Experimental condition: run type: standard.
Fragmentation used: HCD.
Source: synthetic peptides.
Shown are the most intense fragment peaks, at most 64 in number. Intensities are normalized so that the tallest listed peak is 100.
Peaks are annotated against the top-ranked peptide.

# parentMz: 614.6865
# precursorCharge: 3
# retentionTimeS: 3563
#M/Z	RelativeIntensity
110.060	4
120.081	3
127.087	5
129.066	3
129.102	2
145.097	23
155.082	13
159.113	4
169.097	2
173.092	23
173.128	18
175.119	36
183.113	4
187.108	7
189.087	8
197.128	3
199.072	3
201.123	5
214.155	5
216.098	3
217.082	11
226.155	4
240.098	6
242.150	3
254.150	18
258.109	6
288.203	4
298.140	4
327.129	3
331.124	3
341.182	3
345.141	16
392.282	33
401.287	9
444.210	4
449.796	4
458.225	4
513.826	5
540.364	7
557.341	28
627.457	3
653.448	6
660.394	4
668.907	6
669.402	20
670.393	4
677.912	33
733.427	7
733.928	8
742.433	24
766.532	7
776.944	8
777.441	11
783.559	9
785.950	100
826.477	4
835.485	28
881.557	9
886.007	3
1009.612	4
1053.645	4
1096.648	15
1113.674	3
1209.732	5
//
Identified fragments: y1 175.119, y2 288.203, y3 401.287, y6 783.559, y6^2 392.282, y7^2 449.796, y8^2 513.826, y9 1113.674, y9^2 557.341, y11^2 677.912, y12^2 742.433, y13^2 785.950, y14^2 835.485, y15^2 886.007, b2 173.092, y4-17 540.364, y5-17 653.448, y6-17 766.532, y7-17 881.557, y8-17 1009.612, y9-17 1096.648, y10-17 1209.732, y11-18^2 668.907, y11-17^2 669.402, y12-18^2 733.427, y13-18^2 776.944, y13-17^2 777.441, y14-18^2 826.477, b2-18 155.082, b3-18 254.150, b4-18 341.182, a2 145.097, int. VS-28 159.113, int. VS-18 169.097, int. TV-28 173.128, int. TV-18 183.113, int. VS 187.108, int. SE-28 189.087, int. SE-18 199.072, int. TV 201.123, int. QL-28 214.155, int. SQ 216.098, int. SE 217.082, int. EQ-18 240.098, int. QL 242.150, int. EQ 258.109, int. SEQ-18 327.129, int. SQD 331.124, int. SEQ 345.141, int. VSEQ 444.210, int. SEQL 458.225, y12-18^2+i 733.928
Possible peptides:
1. ATVSEQLSQDLLRLLR, very high, 99%
Mass error: +0.3 ppm
Explained intensity: 94%
Bonds covered: 12 of 15
Neutral mass: 1841.038 Da
Order taken from the database: Q6-L7, L11-R13